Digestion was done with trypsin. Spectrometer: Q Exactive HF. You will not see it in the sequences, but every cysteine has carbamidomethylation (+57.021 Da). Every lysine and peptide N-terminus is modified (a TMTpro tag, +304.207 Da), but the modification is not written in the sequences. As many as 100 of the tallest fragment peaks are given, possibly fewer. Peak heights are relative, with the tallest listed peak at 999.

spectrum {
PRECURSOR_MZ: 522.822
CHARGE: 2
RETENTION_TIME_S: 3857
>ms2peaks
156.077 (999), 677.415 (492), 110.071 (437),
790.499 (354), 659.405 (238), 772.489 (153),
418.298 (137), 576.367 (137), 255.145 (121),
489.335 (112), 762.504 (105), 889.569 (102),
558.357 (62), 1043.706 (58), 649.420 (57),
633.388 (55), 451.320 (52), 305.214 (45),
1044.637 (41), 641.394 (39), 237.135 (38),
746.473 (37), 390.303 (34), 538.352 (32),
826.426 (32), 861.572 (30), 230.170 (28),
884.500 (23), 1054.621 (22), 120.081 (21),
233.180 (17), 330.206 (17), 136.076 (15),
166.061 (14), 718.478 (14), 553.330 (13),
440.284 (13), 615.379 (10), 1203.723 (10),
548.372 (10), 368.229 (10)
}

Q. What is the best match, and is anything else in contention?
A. LASTLVH (98%)

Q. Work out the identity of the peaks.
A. 156.077 -> y1+; 677.415 -> b4+; 110.071 -> imm(H); 790.499 -> b5+; 659.405 -> b4-H2O+; 772.489 -> b5-H2O+; 418.298 -> b1+; 576.367 -> b3+; 255.145 -> y2+; 489.335 -> b2+; 762.504 -> a5+; 889.569 -> b6+; 558.357 -> b3-H2O+; 649.420 -> a4+; 305.214 -> tag ion; 1044.637 -> prec+; 237.135 -> y2-H2O+; 390.303 -> a1+; 861.572 -> a6+; 548.372 -> a3+; 368.229 -> y3+